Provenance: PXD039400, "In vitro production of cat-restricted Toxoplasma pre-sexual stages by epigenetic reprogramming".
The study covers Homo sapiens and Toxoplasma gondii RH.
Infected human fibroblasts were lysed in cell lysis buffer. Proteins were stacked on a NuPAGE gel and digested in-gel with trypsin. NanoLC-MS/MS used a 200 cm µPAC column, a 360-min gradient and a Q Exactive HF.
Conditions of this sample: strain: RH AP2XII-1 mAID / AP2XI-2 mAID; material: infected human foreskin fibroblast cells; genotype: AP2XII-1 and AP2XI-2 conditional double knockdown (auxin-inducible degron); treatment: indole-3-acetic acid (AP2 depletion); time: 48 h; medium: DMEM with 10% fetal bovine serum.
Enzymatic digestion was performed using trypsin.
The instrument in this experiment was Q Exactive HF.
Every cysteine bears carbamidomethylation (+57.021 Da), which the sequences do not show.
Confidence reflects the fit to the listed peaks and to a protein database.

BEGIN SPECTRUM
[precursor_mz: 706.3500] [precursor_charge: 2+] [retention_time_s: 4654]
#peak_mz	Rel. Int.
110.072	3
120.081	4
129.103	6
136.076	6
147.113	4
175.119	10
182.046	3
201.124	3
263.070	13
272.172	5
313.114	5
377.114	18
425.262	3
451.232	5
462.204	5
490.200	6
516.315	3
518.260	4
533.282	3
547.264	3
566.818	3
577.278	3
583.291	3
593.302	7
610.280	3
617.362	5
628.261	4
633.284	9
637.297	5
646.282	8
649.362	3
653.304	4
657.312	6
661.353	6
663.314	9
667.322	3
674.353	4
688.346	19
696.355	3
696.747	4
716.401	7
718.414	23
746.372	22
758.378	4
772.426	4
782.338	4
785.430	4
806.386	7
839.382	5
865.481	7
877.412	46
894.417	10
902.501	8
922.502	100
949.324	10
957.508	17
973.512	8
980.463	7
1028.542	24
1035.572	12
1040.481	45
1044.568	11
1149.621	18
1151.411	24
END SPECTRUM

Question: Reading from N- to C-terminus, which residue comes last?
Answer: K (lysine).

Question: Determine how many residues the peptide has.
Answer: Number of residues: 13.

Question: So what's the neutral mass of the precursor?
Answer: (m/z − 1.00728) × 2 = 1410.685 Da.

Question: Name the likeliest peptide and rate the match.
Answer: DM[Oxidation]NIGFTTANAIK 99%

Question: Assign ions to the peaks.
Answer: F immonium = 120.08, y_1-H2O = 129.10, y_1 = 147.11, b_2 = 263.07, b_3-CH4SO = 313.11, b_3 = 377.11, a_4 = 462.20, b_4 = 490.20, y_5 = 516.32, y_6 = 617.36, p-CH4SO++ = 674.35, y_7 = 718.41, y_8 = 865.48, y_9 = 922.50, y_11 = 1149.62
Probably mixed in: GANEYMLDEVDR, charge 2, m/z 706.31; its peaks: y_1 = 175.12, y_4 = 518.26, y_5 = 633.28, y_6 = 746.37, y_7 = 877.41, y_8 = 1040.48